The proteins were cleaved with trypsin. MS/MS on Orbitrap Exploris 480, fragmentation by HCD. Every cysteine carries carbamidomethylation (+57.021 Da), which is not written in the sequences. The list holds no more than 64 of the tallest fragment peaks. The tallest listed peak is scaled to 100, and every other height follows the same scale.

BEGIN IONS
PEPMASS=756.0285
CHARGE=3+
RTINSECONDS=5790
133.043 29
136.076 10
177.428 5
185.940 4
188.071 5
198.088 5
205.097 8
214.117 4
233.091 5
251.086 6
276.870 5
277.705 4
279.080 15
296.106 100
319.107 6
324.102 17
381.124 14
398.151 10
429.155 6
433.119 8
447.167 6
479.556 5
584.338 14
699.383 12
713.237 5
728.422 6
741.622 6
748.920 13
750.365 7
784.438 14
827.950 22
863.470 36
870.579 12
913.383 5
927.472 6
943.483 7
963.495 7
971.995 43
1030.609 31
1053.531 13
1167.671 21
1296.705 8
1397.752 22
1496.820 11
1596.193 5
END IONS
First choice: CYGCASAVTEHCITLLRALA (99%)
Modified residues: only the fixed ones
Elemental formula: C95H156N28O30S3
Calculated monoisotopic mass: 2265.0704 Da
Precursor mass error: -3.0 ppm
Explained intensity: 78%
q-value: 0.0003
Specificity: one end was not made by the enzyme
Residues whose order the peaks leave open: I13-A20
Marked peaks:
870.579	y8
1030.609	y9
1167.671	y10
584.338	y10^2
1296.705	y11
1397.752	y12
699.383	y12^2
1496.820	y13
748.920	y13^2
784.438	y14^2
827.950	y15^2
863.470	y16^2
943.483	y17^2
971.995	y18^2
1053.531	y19^2
324.102	b2
381.124	b3
963.495	y18-NH3^2
133.043	a1
296.106	a2
750.365	parent-NH3^3
319.107	CAS internal
136.076	Y immonium